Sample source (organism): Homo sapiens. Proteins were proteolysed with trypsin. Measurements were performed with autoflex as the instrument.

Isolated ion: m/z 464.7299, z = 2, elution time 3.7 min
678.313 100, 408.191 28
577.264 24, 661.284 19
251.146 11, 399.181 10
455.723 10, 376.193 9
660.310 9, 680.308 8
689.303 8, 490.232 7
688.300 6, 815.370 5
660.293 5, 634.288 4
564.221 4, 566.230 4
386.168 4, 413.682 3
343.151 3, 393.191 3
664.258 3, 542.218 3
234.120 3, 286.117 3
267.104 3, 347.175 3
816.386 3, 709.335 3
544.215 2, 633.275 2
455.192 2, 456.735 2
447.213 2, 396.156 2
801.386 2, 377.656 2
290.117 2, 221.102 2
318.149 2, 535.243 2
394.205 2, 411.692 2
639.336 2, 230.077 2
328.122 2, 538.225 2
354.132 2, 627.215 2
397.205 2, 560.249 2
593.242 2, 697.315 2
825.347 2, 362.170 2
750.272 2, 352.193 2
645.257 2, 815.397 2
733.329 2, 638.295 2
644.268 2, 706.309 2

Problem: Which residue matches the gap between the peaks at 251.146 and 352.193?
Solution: The observed gap, 101.047, agrees with the residue mass of threonine (T), 101.048.

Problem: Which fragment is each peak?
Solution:
y4: 376.19
y5 +N: 490.23
y6 +S: 577.26
y7 +T: 678.31
y8 +H: 815.37
y8++: 408.19
b2 +LH: 251.15
b3 +T: 352.19
b7: 697.32
y6-NH3: 560.25
y7-H2O: 660.31
y7-NH3: 661.28
y8-H2O++: 399.18
b7-NH3: 680.31
precursor-H2O++: 455.72

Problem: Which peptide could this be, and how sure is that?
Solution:
1. LHTSNSGGR (confidence 99%)